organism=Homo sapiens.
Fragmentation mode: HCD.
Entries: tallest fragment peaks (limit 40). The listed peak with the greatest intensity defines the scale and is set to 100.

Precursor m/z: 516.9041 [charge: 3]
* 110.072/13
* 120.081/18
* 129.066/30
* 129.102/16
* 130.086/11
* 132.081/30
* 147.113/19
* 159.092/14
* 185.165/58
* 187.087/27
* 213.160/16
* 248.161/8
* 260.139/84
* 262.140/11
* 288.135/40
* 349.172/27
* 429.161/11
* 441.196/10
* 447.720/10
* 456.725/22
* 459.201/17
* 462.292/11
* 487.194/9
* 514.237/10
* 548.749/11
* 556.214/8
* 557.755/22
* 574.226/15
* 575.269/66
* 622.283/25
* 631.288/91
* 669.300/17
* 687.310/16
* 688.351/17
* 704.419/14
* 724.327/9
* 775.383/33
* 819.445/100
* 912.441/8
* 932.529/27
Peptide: TWFSDHSLPESDK
Certainty: almost certain, 99%
Theoretical neutral mass: 1547.6892 Da | Precursor mass error: +0.8 ppm | Backbone bonds with an ion: 11 of 12 | Precursor neutral mass: 1547.690 Da
Assignments:
* 110.072/13 imm(H)
* 120.081/18 imm(F)
* 129.066/30 none
* 129.102/16 y1-18
* 130.086/11 y1-17
* 132.081/30 none
* 147.113/19 y1
* 159.092/14 imm(W)
* 185.165/58 none
* 187.087/27 none
* 213.160/16 none
* 248.161/8 none
* 260.139/84 a2
* 262.140/11 y2
* 288.135/40 b2
* 349.172/27 y3
* 429.161/11 internal PESD
* 441.196/10 none
* 447.720/10 y8-18(2+)
* 456.725/22 y8(2+)
* 459.201/17 none
* 462.292/11 none
* 487.194/9 internal FSDH
* 514.237/10 y9(2+)
* 548.749/11 y10-18(2+)
* 556.214/8 none
* 557.755/22 y10(2+)
* 574.226/15 none
* 575.269/66 y5
* 622.283/25 y11-18(2+)
* 631.288/91 y11(2+)
* 669.300/17 none
* 687.310/16 none
* 688.351/17 y6
* 704.419/14 none
* 724.327/9 y12(2+)
* 775.383/33 y7
* 819.445/100 none
* 912.441/8 y8
* 932.529/27 none